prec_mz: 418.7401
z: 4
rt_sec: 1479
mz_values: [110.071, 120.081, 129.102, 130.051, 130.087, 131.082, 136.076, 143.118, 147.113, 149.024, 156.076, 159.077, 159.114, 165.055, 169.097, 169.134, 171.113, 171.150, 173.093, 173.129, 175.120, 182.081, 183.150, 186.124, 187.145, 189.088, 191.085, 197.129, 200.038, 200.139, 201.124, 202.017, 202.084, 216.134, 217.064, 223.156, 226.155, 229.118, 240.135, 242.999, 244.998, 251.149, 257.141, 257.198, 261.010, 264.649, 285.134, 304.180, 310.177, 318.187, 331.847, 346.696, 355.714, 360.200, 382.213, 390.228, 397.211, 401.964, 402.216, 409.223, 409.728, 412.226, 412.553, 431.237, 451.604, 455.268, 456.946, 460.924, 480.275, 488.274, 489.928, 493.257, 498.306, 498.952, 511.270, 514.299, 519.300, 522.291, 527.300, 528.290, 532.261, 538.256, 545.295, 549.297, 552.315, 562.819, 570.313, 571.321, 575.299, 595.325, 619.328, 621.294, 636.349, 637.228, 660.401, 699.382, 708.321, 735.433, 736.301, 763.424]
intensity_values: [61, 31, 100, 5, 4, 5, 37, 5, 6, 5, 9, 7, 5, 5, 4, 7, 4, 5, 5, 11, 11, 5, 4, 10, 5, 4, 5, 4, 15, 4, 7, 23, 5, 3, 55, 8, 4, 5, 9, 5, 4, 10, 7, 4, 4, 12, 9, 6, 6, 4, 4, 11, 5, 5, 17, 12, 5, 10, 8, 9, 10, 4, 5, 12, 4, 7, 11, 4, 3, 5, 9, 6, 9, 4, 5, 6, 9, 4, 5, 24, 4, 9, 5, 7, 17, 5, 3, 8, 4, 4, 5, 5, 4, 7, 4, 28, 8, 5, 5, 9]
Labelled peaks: y1+ (175.120), y3+ (360.200), y4+ (431.237), y5+ (528.290), y5++ (264.649), y9++ (455.268), y11++ (519.300), b4+ (498.306), b5++ (318.187), b6++ (346.696), b7+ (763.424), b7++ (382.213), b9++ (480.275), y5-NH3+ (511.270), a7+ (735.433), internal PAA (240.135), immonium H (110.071)
Best match: RDLIHGAPVGKPAANR
Estimated confidence: 0.99
Modifications: none
Formula: C72H122N26O20
Monoisotopic mass: 1670.9329 Da
Precursor mass error: -0.9 ppm
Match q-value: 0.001
Protein's organism: Homo sapiens
Precursor neutral mass: 1670.931 Da
Stretches of unproven order: R1-I4, P8-V9, G10-K11, A14-N15

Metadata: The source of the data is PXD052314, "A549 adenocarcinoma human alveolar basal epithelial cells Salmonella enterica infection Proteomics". The study's record names Escherichia coli and Homo sapiens. Recorded for this sample: strain: A549; material: cells. Measurement was carried out with no protease digestion. Fragment spectra were generated by HCD and measured on Orbitrap Exploris 480.